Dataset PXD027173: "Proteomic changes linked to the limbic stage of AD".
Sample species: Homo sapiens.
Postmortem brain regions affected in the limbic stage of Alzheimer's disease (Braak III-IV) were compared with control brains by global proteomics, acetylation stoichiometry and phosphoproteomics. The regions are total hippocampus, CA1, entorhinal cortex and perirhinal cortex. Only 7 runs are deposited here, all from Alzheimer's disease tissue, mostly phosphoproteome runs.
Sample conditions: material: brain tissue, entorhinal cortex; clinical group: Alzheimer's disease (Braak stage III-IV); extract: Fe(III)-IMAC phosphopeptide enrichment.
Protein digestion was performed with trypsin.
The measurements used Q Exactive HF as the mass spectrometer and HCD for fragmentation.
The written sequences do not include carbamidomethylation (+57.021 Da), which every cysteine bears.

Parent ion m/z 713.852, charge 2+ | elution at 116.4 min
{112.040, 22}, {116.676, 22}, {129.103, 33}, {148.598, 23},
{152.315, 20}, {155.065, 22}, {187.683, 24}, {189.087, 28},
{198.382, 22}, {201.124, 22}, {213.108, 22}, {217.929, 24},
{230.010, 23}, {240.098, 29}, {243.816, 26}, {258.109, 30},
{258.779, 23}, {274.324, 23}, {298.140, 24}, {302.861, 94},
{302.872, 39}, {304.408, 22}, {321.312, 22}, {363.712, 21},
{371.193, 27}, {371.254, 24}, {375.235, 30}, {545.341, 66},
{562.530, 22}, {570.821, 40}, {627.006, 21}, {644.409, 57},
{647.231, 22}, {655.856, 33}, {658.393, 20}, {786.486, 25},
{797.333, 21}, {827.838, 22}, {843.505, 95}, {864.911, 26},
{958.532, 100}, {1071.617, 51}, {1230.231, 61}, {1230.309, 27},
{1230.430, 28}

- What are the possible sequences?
  TSS[Phospho]LDGAAVAVLSR
Assignment confidence: fairly high
Lower-ranked matches: none in contention

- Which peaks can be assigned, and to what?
  * 375.235 = y3
* 545.341 = y5
* 644.409 = y6
* 786.486 = y8
* 843.505 = y9
* 958.532 = y10
* 1071.617 = y11
* 189.087 = b2
* 570.821 = y12-H3PO4++
* 258.109 = b3-H3PO4
* 371.193 = b4-H3PO4

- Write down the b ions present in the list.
  b2.

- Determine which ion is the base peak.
  The ion at m/z 958.532 is y10, corresponding to the last 10 residues (DGAAVAVLSR), charge 1+.

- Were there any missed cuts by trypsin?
  No, none.